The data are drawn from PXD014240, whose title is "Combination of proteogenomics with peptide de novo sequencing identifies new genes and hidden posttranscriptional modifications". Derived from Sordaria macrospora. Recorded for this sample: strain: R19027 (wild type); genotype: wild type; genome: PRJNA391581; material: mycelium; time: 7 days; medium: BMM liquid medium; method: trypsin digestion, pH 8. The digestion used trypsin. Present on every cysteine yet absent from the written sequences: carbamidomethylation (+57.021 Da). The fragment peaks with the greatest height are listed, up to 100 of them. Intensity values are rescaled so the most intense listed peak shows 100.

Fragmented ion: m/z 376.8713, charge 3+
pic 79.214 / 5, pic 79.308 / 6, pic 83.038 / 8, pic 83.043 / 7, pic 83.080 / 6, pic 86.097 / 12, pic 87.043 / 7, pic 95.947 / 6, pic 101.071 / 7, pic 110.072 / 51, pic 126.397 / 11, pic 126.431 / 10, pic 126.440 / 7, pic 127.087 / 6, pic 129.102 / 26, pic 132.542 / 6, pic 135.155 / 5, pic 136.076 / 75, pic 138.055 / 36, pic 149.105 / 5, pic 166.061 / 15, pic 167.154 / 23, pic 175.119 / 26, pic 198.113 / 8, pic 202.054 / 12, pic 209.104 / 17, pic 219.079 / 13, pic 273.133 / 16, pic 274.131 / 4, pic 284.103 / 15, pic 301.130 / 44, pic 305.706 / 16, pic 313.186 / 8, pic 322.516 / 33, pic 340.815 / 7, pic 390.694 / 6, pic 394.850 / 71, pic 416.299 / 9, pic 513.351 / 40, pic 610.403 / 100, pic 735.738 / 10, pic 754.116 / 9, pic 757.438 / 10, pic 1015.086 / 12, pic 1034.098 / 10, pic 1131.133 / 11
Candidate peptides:
#1 YHAM(ox)PPLKR, probability 0.99
Modified residues: oxidation on M4
Precursor mass error: +1.0 ppm
Matched intensity: 55%
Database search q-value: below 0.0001
Species: Sordaria macrospora
Precursor neutral mass: 1127.592 Da
Order taken from the database: L7-K8
Explained peaks:
- y1, 175.119
- y3, 416.299
- y4, 513.351
- y5, 610.403
- y5 2+, 305.706
- y6, 757.438
- y8 3+, 322.516
- b2, 301.130
- a2, 273.133
- internal HA, 209.104
- internal AM(ox), 219.079
- L/I immonium, 86.097
- H immonium, 110.072
- Y immonium, 136.076